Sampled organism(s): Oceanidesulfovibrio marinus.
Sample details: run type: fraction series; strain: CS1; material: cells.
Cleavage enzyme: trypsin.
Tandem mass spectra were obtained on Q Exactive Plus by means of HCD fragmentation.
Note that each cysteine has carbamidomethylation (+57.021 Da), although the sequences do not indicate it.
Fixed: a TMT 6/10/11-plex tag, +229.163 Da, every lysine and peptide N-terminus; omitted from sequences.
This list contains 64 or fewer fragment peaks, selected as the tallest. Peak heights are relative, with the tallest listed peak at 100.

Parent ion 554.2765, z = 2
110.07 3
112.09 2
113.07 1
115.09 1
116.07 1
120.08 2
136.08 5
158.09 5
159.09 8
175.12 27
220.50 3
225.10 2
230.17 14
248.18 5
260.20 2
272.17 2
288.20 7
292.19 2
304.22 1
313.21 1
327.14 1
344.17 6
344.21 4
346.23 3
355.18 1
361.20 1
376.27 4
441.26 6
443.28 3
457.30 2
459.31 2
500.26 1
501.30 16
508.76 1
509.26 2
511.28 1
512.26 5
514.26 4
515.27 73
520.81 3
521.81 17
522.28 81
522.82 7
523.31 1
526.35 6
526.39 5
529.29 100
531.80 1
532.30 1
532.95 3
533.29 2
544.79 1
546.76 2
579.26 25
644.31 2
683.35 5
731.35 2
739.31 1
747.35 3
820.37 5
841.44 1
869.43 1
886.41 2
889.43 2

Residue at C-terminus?
Arginine, written R.

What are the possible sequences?
M(ox)SDPAWR [0.99]

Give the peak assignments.
175.12: y(1) +R; 361.20: y(2) +W; 529.29: y(4) +PA; 644.31: y(5) +D; 731.35: y(6) +S; 579.26: b(3) +M(ox)SD; 747.35: b(5) +PA; 158.09: y(1)-NH3; 344.17: y(2)-NH3; 511.28: y(4)-H2O; 512.26: y(4)-NH3; 515.27: b(3)-CH4SO; 683.35: b(5)-CH4SO; 869.43: b(6)-CH4SO; 522.28: prec-CH4SO^2; 355.18: internal PAW; 112.09: imm(R-NH3); 159.09: imm(W); 230.17: tag ion